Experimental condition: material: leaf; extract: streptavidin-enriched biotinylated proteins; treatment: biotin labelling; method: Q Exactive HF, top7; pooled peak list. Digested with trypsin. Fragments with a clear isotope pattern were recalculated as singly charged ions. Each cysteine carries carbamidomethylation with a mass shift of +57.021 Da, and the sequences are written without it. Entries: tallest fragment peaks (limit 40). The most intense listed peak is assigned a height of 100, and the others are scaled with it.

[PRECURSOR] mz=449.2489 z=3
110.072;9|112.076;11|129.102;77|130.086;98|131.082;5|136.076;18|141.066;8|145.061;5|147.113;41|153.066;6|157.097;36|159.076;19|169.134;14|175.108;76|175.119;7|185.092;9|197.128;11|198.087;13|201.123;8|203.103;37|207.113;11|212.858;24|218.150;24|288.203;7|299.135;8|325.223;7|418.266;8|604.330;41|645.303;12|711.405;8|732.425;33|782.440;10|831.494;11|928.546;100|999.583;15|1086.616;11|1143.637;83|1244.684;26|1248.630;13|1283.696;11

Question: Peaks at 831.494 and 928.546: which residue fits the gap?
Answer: The residue matching the gap of 97.052 is proline (P), residue mass 97.053.

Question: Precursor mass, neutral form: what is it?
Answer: Take the m/z, subtract 1.00728, multiply what remains by 3, and you get 1344.725 Da.

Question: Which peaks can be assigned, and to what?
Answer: y1 +K = 147.113 | y2 +A = 218.150 | y4 +TV = 418.266 | y6 +GE = 604.330 | y7 +K = 732.425 | y8 +V = 831.494 | y9 +P = 928.546 | y10 +A = 999.583 | y11 +S = 1086.616 | y12 +G = 1143.637 | y13 +T = 1244.684 | b2 +TT = 203.103 | y1-H2O = 129.102 | y1-NH3 = 130.086 | y2-NH3 = 201.123 | b2-H2O = 185.092 | a2 = 175.108 | int(TG-CO) = 131.082 | int(TG-H2O) = 141.066 | int(GS) = 145.061 | int(TG) = 159.076 | int(PV-CO) = 169.134 | int(PV) = 197.128 | int(PVK) = 325.223

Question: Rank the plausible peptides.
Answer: TTGSAPVKGETVAK (confidence 99%)

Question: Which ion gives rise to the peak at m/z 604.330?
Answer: The ion y6 accounts for m/z 604.330: the last 6 residues (GETVAK), charge 1+.

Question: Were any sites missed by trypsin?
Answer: It contains 1, located after K8.

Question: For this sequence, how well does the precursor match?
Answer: The calculated m/z equals 449.2489; accordingly, the error equals 0.0 ppm.